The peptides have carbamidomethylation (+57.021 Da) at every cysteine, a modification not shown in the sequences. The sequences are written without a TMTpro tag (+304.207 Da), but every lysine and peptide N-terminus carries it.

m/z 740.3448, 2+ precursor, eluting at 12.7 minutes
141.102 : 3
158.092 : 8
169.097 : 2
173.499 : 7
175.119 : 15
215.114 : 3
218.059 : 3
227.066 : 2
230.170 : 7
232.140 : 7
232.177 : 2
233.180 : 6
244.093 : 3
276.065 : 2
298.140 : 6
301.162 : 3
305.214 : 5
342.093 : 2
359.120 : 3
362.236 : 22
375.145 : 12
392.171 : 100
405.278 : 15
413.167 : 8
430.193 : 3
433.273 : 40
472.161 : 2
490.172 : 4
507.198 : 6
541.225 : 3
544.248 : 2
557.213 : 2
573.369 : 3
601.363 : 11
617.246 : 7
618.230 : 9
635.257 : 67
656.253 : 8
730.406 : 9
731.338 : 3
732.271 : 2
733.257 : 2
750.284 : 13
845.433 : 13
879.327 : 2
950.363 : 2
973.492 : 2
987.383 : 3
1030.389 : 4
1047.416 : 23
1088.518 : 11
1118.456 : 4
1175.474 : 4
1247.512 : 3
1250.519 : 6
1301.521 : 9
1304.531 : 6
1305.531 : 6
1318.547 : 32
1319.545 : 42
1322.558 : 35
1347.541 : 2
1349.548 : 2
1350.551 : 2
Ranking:
1. GAPAEDQDCGR: firm, 99%
Mods: only the fixed ones
Chemical formula: C52[13C]7H95N17[15N]2O23S
Bond coverage: 10 of 10
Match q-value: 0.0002
Source protein: Sortilin (Sort1, O54861)
Location: 76-86
Protein's organism: Rattus norvegicus
Residues whose order the peaks leave open: none
Assigned peaks:
141.102 : 3 <int AP-CO>
158.092 : 8 <y1-NH3>
169.097 : 2 <int AP>
173.499 : 7 <unknown>
175.119 : 15 <y1>
215.114 : 3 <y2-NH3>
218.059 : 3 <int CG>
227.066 : 2 <unknown>
230.170 : 7 <unknown>
232.140 : 7 <y2>
232.177 : 2 <unknown>
233.180 : 6 <unknown>
244.093 : 3 <int DQ>
276.065 : 2 <int DC>
298.140 : 6 <int PAE>
301.162 : 3 <unknown>
305.214 : 5 <cleaved tag>
342.093 : 2 <unknown>
359.120 : 3 <int DQD>
362.236 : 22 <b1>
375.145 : 12 <y3-NH3>
392.171 : 100 <y3>
405.278 : 15 <a2>
413.167 : 8 <int PAED>
430.193 : 3 <unknown>
433.273 : 40 <b2>
472.161 : 2 <unknown>
490.172 : 4 <y4-NH3>
507.198 : 6 <y4>
541.225 : 3 <int PAEDQ>
544.248 : 2 <unknown>
557.213 : 2 <unknown>
573.369 : 3 <a4>
601.363 : 11 <b4>
617.246 : 7 <y5-H2O>
618.230 : 9 <y5-NH3>
635.257 : 67 <y5>
656.253 : 8 <int PAEDQD>
730.406 : 9 <b5>
731.338 : 3 <p-H2O²⁺>
732.271 : 2 <y6-H2O>
733.257 : 2 <y6-NH3>
750.284 : 13 <y6>
845.433 : 13 <b6>
879.327 : 2 <y7>
950.363 : 2 <y8>
973.492 : 2 <b7>
987.383 : 3 <unknown>
1030.389 : 4 <y9-NH3>
1047.416 : 23 <y9>
1088.518 : 11 <b8>
1118.456 : 4 <y10>
1175.474 : 4 <unknown>
1247.512 : 3 <unknown>
1250.519 : 6 <unknown>
1301.521 : 9 <unknown>
1304.531 : 6 <unknown>
1305.531 : 6 <unknown>
1318.547 : 32 <unknown>
1319.545 : 42 <unknown>
1322.558 : 35 <unknown>
1347.541 : 2 <unknown>
1349.548 : 2 <unknown>
1350.551 : 2 <unknown>

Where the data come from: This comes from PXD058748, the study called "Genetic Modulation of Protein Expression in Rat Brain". The origin of the sample is Rattus norvegicus. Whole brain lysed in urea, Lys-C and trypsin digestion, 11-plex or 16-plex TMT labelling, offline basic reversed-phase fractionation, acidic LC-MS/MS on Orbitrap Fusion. Sample conditions: material: whole brain. The digestion used trypsin. Fragmentation was carried out by HCD, with Orbitrap Fusion as the instrument.